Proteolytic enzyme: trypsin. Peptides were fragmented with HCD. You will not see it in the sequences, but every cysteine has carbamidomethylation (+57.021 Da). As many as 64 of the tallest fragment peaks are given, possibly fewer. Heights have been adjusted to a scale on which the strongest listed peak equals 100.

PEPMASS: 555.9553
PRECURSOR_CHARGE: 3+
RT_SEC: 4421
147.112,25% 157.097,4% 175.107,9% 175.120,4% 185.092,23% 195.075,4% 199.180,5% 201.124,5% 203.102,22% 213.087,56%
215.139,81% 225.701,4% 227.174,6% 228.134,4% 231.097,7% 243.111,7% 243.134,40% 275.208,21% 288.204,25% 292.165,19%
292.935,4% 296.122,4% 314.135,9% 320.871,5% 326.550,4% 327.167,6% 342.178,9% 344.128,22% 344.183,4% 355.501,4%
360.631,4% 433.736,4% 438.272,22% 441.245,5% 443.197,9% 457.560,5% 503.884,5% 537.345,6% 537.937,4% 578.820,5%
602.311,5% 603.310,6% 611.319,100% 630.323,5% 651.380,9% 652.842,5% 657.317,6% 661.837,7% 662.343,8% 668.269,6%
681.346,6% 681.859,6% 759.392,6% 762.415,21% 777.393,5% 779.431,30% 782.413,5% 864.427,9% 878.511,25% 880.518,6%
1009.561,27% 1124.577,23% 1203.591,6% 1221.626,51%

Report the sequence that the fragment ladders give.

With a charge of 3+, the precursor at m/z 555.9553 amounts to 1664.844 Da as a neutral molecule.

Take water plus a proton (19.018) as the start and read the y series from the C-terminus:
y1 147.112: +128.094 = K
y2 275.208: +128.096 = K
y3 438.272: +163.064 = Y
y4 537.345: +99.073 = V
y5 651.380: +114.035 = N
y6 779.431: +128.051 = Q
y7 878.511: +99.080 = V
y8 1009.561: +131.050 = M
y9 1124.577: +115.016 = D
y10 1221.626: +97.049 = P
Remainder from the last y ion to MH+: 444.23 = a gap (residues unknown)

Beginning at a proton (1.007), read the b ions from the N-terminus:
b2 243.134: +242.127 = possibly E + L/I, or K + N
b3 344.183: +101.049 = T
b(n) 657.317: +313.134 = a gap (residues unknown)

From b 344.183, y 1221.626 and the neutral mass: 101.05 = T

Partial sequence: [242.127]TTPDMVQNVYKK.

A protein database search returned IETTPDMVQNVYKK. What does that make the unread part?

The gap of 242.127 is IE, calculated 242.127.
Calculated mass 1664.844 Da; observed 1664.844 Da.

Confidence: 99%
Identified fragments: 147.112: y1; 275.208: y2; 438.272: y3; 537.345: y4; 651.380: y5; 779.431: y6; 878.511: y7; 1009.561: y8; 1124.577: y9; 1221.626: y10; 611.319: y10^2; 661.837: y11^2; 243.134: b2; 344.183: b3; 657.317: b6; 762.415: y6-NH3; 602.311: y10-H2O^2; 652.842: y11-H2O^2; 215.139: a2; 175.107: TT-CO internal; 185.092: PD-CO internal; 203.102: TT internal; 213.087: PD internal; 228.134: VQ internal; 231.097: ET internal; 243.111: QN internal; 292.165: YK internal; 296.122: TPD-H2O internal; 314.135: TPD internal; 342.178: VQN internal; 344.128: PDM internal; 441.245: VQNV internal; 443.197: PDMV internal; 662.343: y11^2 M+1